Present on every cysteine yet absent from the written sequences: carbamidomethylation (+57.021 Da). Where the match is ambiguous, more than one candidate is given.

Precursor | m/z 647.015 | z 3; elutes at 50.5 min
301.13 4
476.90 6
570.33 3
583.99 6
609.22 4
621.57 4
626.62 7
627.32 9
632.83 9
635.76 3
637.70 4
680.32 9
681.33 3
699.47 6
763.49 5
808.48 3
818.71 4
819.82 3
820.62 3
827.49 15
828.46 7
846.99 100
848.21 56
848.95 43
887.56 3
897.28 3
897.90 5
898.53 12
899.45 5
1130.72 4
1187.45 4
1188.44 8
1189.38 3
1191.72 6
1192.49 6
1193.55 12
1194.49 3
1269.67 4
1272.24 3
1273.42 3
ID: [+43.0058]-EQIKTLNNKFASFIDK [0.35]
Peaks accounted for: 827.49 = y7, 680.32 = y6, 828.46 = y7 isotope, 699.47 = y12 2+, 763.49 = y13 2+, 609.22 = y5, 301.13 = b2, 681.33 = y6 isotope, 897.28 = b15 2+

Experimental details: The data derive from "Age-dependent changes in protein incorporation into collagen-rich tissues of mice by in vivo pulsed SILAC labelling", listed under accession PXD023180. Organism of origin: Mus musculus. Experimental condition: treatment: pulsed SILAC heavy lysine diet. The digestion used trypsin. Fragmentation: CID. Low-resolution MS/MS; allow 0.5 m/z on fragment masses.